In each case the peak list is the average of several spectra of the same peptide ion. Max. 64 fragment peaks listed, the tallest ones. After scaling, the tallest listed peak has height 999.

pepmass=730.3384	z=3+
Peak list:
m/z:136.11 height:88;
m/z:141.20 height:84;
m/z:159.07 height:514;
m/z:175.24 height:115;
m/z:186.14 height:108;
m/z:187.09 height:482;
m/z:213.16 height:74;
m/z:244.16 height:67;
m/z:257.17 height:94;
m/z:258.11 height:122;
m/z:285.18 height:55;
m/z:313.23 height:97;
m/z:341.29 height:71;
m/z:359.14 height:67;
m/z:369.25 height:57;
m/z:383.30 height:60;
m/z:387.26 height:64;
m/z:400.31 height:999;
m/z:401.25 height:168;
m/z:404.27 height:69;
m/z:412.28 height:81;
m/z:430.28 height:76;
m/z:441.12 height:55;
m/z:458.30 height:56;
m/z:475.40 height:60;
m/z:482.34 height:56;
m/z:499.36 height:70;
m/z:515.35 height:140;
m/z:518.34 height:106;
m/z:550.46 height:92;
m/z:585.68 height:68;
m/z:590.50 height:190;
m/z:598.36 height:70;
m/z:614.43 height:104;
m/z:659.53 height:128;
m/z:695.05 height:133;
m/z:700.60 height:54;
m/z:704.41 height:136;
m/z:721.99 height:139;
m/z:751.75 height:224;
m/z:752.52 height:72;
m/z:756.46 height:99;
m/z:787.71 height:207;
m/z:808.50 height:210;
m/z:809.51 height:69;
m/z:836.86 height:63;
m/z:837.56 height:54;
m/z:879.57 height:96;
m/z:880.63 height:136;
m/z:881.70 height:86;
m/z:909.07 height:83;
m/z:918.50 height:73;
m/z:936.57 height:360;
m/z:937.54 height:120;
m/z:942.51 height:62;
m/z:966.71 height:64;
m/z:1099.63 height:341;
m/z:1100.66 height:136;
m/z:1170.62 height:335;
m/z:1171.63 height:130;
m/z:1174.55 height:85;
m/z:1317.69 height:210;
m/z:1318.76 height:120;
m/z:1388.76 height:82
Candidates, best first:
  DAADGSVANAFAYGAGHVDPQR [almost certain, 99%]
PTMs: none
Elemental formula: C93H137N29O33
Stretches of unproven order: D1-A2, G16-H17, P20-Q21
Annotated peaks: y1 at 175.24 | y3 at 400.31 | y4 at 515.35 | y5 at 614.43 | y7 at 808.50 | y8 at 879.57 | y9 at 936.57 | y10 at 1099.63 | y10^2 at 550.46 | y11 at 1170.62 | y12 at 1317.69 | y12^2 at 659.53 | y13 at 1388.76 | y13^2 at 695.05 | y14^2 at 751.75 | y15^2 at 787.71 | y16^2 at 836.86 | y17^2 at 880.63 | y18^2 at 909.07 | y19^2 at 966.71 | b2 at 187.09 | b3 at 258.11 | b5 at 430.28 | y2-H2O at 285.18 | y3-NH3 at 383.30 | y9-H2O at 918.50 | b5-H2O at 412.28 | b6-H2O at 499.36 | b7-H2O at 598.36 | a2 at 159.07 | immonium Y at 136.11 | y3 13C at 401.25 | y7 13C at 809.51 | y9 13C at 937.54 | y10 13C at 1100.66 | y11 13C at 1171.63 | y12 13C at 1318.76

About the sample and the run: Sample origin: Zea mays. Fragmentation = HCD. Fragments were measured at unit resolution, so match them within 0.5 m/z.